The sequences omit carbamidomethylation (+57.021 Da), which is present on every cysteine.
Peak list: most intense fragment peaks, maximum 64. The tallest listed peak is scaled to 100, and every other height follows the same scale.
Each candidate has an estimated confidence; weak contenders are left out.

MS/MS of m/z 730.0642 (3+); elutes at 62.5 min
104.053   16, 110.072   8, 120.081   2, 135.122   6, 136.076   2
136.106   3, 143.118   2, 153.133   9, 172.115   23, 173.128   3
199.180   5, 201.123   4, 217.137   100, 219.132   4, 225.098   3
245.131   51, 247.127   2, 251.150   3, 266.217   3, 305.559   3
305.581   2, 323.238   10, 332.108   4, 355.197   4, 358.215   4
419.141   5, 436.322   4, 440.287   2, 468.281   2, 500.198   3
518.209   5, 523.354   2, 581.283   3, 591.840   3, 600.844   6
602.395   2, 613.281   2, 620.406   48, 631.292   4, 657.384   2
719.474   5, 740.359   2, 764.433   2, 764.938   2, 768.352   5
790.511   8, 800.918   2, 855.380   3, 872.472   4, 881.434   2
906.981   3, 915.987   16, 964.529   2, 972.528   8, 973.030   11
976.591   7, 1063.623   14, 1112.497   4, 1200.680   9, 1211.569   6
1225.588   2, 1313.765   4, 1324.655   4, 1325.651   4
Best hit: MLISSEDVLHSWAVPSLGLK[+6.0201] - confident, 99%
Elemental formula: C93[13C]6H160N24O29S
Calculated mass: 2187.1705 Da
Precursor error: +0.1 ppm
Share of listed intensity explained: 80%
Bond coverage: 16 of 19
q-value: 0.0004
Observed mass: 2187.171 Da
Residues the ladder does not order: M1-L2, S5-E6, D7-V8
What each peak is:
104.053: immonium M
110.072: immonium H
135.122: y1-H2O
136.106: y1-NH3
153.133: y1
173.128: internal IS-CO
201.123: internal IS
217.137: a2
225.098: internal HS
245.131: b2
251.150: internal LH
266.217: y2
323.238: y3
332.108: internal SED
355.197: internal AVPS
358.215: b3
419.141: internal SSED
436.322: y4
468.281: internal PSLGL
523.354: y5
591.840: y11-H2O++
600.844: y11++
602.395: y6-H2O
620.406: y6
657.384: y12++
719.474: y7
764.433: y14++
764.938: y14++ M+1
790.511: y8
872.472: y16++
906.981: y17-H2O++
915.987: y17++
972.528: y18++
973.030: y18++ M+1
976.591: y9
1063.623: y10
1200.680: y11
1313.765: y12

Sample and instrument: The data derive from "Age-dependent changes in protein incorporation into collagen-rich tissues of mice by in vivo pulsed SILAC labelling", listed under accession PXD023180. The biological source of the sample is Mus musculus. The peptides come from proteins digested with trypsin. Spectra were acquired by HCD fragmentation.